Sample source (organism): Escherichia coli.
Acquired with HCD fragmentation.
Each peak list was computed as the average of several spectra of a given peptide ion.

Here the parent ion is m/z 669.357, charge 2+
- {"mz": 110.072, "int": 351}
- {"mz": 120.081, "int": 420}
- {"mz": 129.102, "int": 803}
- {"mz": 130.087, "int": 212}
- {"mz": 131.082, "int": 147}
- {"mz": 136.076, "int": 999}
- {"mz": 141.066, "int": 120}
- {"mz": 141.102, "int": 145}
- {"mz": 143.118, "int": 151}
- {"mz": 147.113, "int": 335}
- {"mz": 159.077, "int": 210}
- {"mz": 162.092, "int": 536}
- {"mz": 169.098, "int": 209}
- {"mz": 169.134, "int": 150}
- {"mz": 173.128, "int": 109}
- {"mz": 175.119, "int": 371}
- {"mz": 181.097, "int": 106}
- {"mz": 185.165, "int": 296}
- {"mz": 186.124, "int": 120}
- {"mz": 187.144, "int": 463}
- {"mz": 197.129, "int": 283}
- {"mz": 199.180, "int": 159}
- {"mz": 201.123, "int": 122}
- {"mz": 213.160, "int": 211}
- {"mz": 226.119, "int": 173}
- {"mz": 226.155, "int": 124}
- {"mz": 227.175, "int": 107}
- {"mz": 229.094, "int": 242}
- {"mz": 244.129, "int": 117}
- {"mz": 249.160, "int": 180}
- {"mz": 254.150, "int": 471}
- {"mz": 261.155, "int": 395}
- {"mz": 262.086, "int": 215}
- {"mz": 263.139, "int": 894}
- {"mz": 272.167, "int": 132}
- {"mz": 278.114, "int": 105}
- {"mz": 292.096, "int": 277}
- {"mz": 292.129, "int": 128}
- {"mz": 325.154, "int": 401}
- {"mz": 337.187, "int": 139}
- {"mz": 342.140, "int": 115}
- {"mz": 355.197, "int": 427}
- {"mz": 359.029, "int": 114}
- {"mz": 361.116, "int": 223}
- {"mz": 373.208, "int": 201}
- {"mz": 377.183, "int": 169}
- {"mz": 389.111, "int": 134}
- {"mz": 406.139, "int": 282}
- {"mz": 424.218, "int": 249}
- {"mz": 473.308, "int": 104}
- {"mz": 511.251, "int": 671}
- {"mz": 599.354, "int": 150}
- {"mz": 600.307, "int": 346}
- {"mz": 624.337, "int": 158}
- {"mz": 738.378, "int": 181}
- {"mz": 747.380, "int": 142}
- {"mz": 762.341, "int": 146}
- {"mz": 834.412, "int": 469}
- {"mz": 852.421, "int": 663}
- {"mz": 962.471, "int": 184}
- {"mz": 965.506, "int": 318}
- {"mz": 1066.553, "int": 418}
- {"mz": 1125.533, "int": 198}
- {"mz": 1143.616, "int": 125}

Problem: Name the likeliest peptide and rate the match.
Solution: GTITINNISYNK
Estimated confidence: confident
Other candidates: n/a

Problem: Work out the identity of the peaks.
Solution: 147.113 y1, 261.155 y2, 424.218 y3, 511.251 y4, 624.337 y5, 738.378 y6, 852.421 y7, 965.506 y8, 1066.553 y9, 159.077 b2, 373.208 b4, 129.102 y1-H2O, 130.087 y1-NH3, 244.129 y2-NH3, 834.412 y7-H2O, 141.066 b2-H2O, 254.150 b3-H2O, 355.197 b4-H2O, 131.082 a2, 136.076 Imm-Y

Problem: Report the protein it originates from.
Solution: D-allose import ATP-binding protein AlsA (alsA, P32721), residues 60 to 71.